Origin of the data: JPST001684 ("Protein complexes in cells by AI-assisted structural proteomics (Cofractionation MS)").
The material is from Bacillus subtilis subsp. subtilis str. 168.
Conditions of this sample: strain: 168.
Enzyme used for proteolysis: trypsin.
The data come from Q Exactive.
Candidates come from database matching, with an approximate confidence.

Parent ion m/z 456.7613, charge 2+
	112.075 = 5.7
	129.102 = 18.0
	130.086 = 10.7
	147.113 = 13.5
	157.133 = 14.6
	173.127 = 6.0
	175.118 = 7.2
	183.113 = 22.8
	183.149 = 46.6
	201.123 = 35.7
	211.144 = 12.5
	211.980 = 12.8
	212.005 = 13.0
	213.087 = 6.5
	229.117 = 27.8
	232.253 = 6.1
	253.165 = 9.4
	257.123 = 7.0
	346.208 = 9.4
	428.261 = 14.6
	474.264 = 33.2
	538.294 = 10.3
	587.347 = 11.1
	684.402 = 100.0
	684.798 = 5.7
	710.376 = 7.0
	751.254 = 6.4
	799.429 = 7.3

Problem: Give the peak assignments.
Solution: 129.102 = y1-H2O, 130.086 = y1-NH3, 147.113 = y1, 183.149 = int(PI-CO), 201.123 = a2, 211.144 = int(PI), 213.087 = int(DP), 229.117 = b2, 257.123 = int(QQ), 346.208 = y3, 474.264 = y4, 538.294 = int(PIQQA), 587.347 = y5, 684.402 = y6, 799.429 = y7

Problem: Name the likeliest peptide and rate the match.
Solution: IDPIQQAK (0.99)

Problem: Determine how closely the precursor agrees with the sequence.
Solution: That is an error of +0.5 ppm, since the calculated m/z is 456.7611.

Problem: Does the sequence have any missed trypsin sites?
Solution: None were missed.

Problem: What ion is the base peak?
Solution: Assignment for m/z 684.402: y6, i.e. the last 6 residues (PIQQAK), charge 1+.

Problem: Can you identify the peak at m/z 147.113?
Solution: The peak at m/z 147.113 is the ion y1, which here means the last residue (K), charge 1+.